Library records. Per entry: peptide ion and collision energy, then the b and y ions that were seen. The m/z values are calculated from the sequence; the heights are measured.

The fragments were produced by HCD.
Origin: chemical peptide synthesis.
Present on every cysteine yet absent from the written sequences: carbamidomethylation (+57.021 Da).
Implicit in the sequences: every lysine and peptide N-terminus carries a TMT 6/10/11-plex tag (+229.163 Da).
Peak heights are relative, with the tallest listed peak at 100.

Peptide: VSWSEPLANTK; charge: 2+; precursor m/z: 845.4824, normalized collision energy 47
[329.239, 100%] b1
[376.276, 35%] y1
[416.271, 92%] b2
[477.323, 21%] y2
[591.366, 12%] y3
[602.350, 24%] b3
[662.403, 14%] y4
[689.382, 19%] b4
[775.488, 2%] y5
[818.425, 12%] b5
[872.540, 7%] y6
[915.477, 4%] b6
[1001.583, 2%] y7

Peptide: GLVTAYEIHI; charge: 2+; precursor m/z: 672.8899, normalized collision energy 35
[269.161, 100%] y2
[287.192, 3%] b1
[382.245, 10%] y3
[400.276, 12%] b2
[499.344, 18%] b3
[511.287, 2%] y4
[600.392, 20%] b4
[607.343, 9%] b9^2
[671.429, 53%] b5
[674.351, 1%] y5
[834.492, 32%] b6
[945.504, 1%] y8
[963.535, 95%] b7
[1076.619, 29%] b8

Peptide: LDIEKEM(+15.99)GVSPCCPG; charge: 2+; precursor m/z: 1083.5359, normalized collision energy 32
[173.092, 27%] y2
[333.123, 79%] y3
[343.254, 21%] b1
[458.281, 67%] b2
[493.153, 8%] y4
[571.365, 13%] b3
[590.206, 100%] y5
[667.375, 9%] b7^2
[677.238, 45%] y6
[695.886, 15%] b8^2
[700.408, 26%] b4
[745.420, 54%] b9^2
[788.936, 90%] b10^2
[833.328, 4%] y8
[837.463, 5%] b11^2
[917.478, 36%] b12^2
[997.494, 76%] b13^2
[1057.666, 10%] b5
[1186.708, 14%] b6
[1333.744, 5%] b7
[1390.765, 6%] b8
[1489.834, 17%] b9
[1576.866, 15%] b10

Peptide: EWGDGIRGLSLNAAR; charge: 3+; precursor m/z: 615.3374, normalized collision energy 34
[175.119, 29%] y1
[246.156, 1%] y2
[317.193, 2%] y3
[359.213, 11%] b1
[431.236, 3%] y4
[522.277, 6%] b7^2
[544.320, 3%] y5
[545.292, 3%] b2
[564.336, 100%] y11^2
[602.314, 3%] b3
[607.330, 2%] b9^2
[621.849, 1%] y12^2
[631.352, 8%] y6
[650.360, 2%] y13^2
[650.846, 6%] b10^2
[707.388, 3%] b11^2
[717.341, 35%] b4
[743.400, 5%] y14^2
[764.409, 8%] b12^2
[774.362, 6%] b5
[799.928, 5%] b13^2
[801.458, 9%] y8
[835.447, 4%] b14^2
[887.446, 2%] b6

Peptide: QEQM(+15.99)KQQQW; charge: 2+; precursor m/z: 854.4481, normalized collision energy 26
[205.097, 2%] y1
[333.156, 3%] y2
[358.229, 15%] b1
[487.271, 20%] b2
[560.315, 7%] b5^2
[615.330, 9%] b3
[624.345, 15%] b6^2
[688.374, 38%] b7^2
[752.403, 100%] b8^2
[946.531, 10%] y5
[1093.566, 5%] y6
[1119.623, 3%] b5
[1221.625, 11%] y7
[1247.682, 6%] b6
[1350.667, 13%] y8
[1375.740, 4%] b7

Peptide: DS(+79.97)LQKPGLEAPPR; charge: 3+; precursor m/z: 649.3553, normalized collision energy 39
[175.119, 47%] y1
[272.172, 13%] y2
[345.197, 70%] b1
[369.224, 43%] y3
[418.735, 4%] y8^2
[440.262, 100%] y4
[512.195, 10%] b2
[555.802, 63%] b5^2
[569.304, 11%] y5
[597.364, 30%] y9^2
[604.328, 2%] b6^2
[632.839, 6%] b7^2
[661.393, 14%] y10^2
[682.388, 7%] y6
[689.381, 6%] b8^2
[717.935, 29%] y11^2
[739.410, 8%] y7
[753.338, 3%] b4
[753.902, 18%] b9^2
[789.421, 12%] b10^2
[801.434, 10%] y12^2
[836.462, 70%] y8
[886.473, 10%] b12^2

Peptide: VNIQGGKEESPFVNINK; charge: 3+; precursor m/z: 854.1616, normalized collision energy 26
[329.239, 32%] b1
[376.276, 22%] y1
[443.282, 18%] b2
[490.319, 30%] y2
[530.821, 15%] y7^2
[578.366, 17%] b7^2
[603.403, 15%] y3
[642.887, 39%] b8^2
[684.424, 21%] b4
[707.409, 95%] b9^2
[717.446, 38%] y4
[750.925, 100%] b10^2
[816.514, 18%] y5
[872.985, 39%] b12^2
[910.520, 10%] y12^2
[922.520, 47%] b13^2
[979.541, 24%] b14^2
[1036.083, 23%] b15^2
[1059.602, 8%] y15^2
[1060.635, 34%] y7
[1093.104, 15%] b16^2
[1116.623, 34%] y16^2
[1147.667, 19%] y8
[1276.710, 8%] y9

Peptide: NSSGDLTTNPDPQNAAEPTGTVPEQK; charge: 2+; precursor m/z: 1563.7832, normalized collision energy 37
[344.213, 8%] b1
[376.276, 16%] y1
[431.245, 6%] b2
[504.334, 16%] y2
[518.277, 6%] b3
[575.299, 3%] b4
[633.377, 3%] y3
[690.326, 49%] b5
[730.430, 100%] y4
[803.410, 10%] b6
[829.498, 9%] y5
[904.457, 12%] b7
[930.546, 4%] y6
[987.567, 7%] y7
[1005.505, 7%] b8
[1088.615, 2%] y8
[1119.548, 19%] b9
[1185.668, 19%] y9
[1216.601, 2%] b10
[1331.628, 14%] b11
[1385.747, 2%] y11

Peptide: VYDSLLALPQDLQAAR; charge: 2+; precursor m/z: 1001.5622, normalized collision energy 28
[175.119, 15%] y1
[317.193, 17%] y3
[329.239, 55%] b1
[492.302, 23%] b2
[558.336, 46%] y5
[607.329, 100%] b3
[807.445, 41%] b5
[898.474, 95%] y8
[920.529, 56%] b6
[991.566, 88%] b7
[1011.558, 46%] y9
[1082.595, 42%] y10
[1104.650, 86%] b8
[1195.679, 37%] y11
[1395.795, 61%] y13
[1510.822, 17%] y14
[1673.886, 19%] y15

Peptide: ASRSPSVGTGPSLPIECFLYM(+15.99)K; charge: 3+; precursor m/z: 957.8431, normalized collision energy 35
[272.674, 2%] b3^2
[301.207, 4%] b1
[316.190, 1%] b4^2
[343.691, 3%] y3^2
[376.276, 37%] y1
[388.239, 1%] b2
[408.232, 3%] b6^2
[457.766, 2%] b7^2
[486.277, 4%] b8^2
[523.311, 18%] y2
[536.801, 6%] b9^2
[544.340, 5%] b3
[565.312, 22%] b10^2
[613.838, 12%] b11^2
[631.372, 4%] b4
[657.354, 100%] b12^2
[686.374, 27%] y3
[713.896, 69%] b13^2
[723.372, 4%] y9^2
[762.423, 14%] b14^2
[799.459, 15%] y4
[815.457, 3%] b6
[818.965, 19%] b15^2
[883.486, 25%] b16^2
[900.467, 1%] y13^2
[914.526, 7%] b7
[946.527, 10%] y5
[963.501, 17%] b17^2
[971.547, 5%] b8
[1029.036, 1%] y16^2
[1037.035, 12%] b18^2
[1072.595, 7%] b9
[1093.578, 8%] b19^2
[1106.558, 11%] y6
[1129.616, 14%] b10
[1175.109, 3%] b20^2
[1226.669, 2%] b11
[1235.600, 10%] y7
[1242.645, 2%] y20^2
[1313.701, 13%] b12
[1348.684, 3%] y8
[1426.785, 23%] b13
[1445.737, 14%] y9
[1636.922, 2%] b15
[1765.965, 2%] b16

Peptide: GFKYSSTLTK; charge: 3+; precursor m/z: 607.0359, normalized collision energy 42
[287.192, 49%] b1
[376.276, 100%] y1
[396.263, 30%] b3^2
[434.260, 31%] b2
[477.323, 85%] y2
[477.794, 21%] b4^2
[521.310, 28%] b5^2
[564.826, 30%] b6^2
[590.407, 31%] y3
[615.350, 43%] b7^2
[671.892, 12%] b8^2
[691.455, 18%] y4
[693.424, 7%] y8^2
[722.416, 11%] b9^2
[766.958, 5%] y9^2
[778.487, 21%] y5
[791.518, 7%] b3
[865.519, 26%] y6
[954.581, 5%] b4
[1028.583, 21%] y7
[1041.613, 4%] b5
[1128.645, 4%] b6
[1229.693, 7%] b7
[1342.777, 2%] b8

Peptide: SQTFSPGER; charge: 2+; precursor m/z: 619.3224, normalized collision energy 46
[175.119, 100%] y1
[304.162, 5%] y2
[317.202, 36%] b1
[361.183, 5%] y3
[445.261, 50%] b2
[458.236, 41%] y4
[545.268, 13%] y5
[546.308, 71%] b3
[692.336, 12%] y6
[693.377, 32%] b4
[780.409, 21%] b5
[793.384, 8%] y7
[921.442, 5%] y8
[934.483, 3%] b7

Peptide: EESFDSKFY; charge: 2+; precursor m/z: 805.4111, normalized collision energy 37
[359.213, 30%] b1
[488.255, 32%] b2
[575.287, 22%] b3
[641.340, 19%] b7^2
[686.407, 15%] y3
[714.874, 11%] b8^2
[722.356, 12%] b4
[773.440, 61%] y4
[837.383, 100%] b5
[888.466, 13%] y5
[924.415, 17%] b6
[1035.535, 10%] y6
[1122.567, 14%] y7
[1251.609, 13%] y8

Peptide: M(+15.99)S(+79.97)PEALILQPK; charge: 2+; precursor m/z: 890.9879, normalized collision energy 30
[376.276, 7%] y1
[377.206, 8%] b1
[473.328, 100%] y2
[544.204, 16%] b2
[601.387, 16%] y3
[714.471, 16%] y4
[770.299, 4%] b4
[827.555, 10%] y5
[841.336, 4%] b5
[940.639, 7%] y6
[954.421, 5%] b6
[1011.676, 7%] y7
[1067.505, 5%] b7
[1180.589, 5%] b8
[1237.772, 38%] y9
[1308.647, 7%] b9